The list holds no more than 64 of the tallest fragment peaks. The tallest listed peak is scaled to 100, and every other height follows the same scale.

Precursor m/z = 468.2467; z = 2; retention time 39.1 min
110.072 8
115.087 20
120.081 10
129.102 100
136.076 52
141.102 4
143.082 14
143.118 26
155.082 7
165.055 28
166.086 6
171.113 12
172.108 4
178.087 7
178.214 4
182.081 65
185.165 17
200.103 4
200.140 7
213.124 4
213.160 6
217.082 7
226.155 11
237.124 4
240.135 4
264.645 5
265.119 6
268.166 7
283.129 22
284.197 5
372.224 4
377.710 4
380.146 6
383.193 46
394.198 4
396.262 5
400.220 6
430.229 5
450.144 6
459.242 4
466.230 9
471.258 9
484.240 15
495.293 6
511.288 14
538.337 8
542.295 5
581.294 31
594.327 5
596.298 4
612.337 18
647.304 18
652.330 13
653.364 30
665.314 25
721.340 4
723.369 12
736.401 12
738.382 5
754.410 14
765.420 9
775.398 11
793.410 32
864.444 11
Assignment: AAKPGLDTY
Chance of being right: 0.99
PTMs: none | Monoisotopic mass: 934.4760 Da | Bond coverage: 6 of 8 | Organism: Homo sapiens | Order not fixed by the main ion series: P4-L6
Marked peaks: 115.087: a2 | 136.076: immonium Y | 143.082: b2 | 143.118: internal-GL-CO | 155.082: internal-PG | 171.113: internal-GL | 182.081: y1 | 200.140: internal-AK | 217.082: internal-DT | 226.155: internal-KP | 265.119: y2-H2O | 268.166: internal-PGL | 283.129: y2 | 377.710: b8++ | 380.146: y3-H2O | 383.193: internal-PGLD | 396.262: internal-KPGL | 459.242: precursor-H2O++ | 484.240: internal-PGLDT | 538.337: b6 | 647.304: y6-H2O | 653.364: b7 | 665.314: y6 | 736.401: b8-H2O | 754.410: b8 | 775.398: y7-H2O | 793.410: y7 | 864.444: y8

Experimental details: The sample material stems from Homo sapiens. Conditions of this sample: extract: HLA-I bound peptides (immunoprecipitation). Proteolytic digestion was not part of the sample preparation. Acquisition: HCD on Orbitrap Fusion Lumos.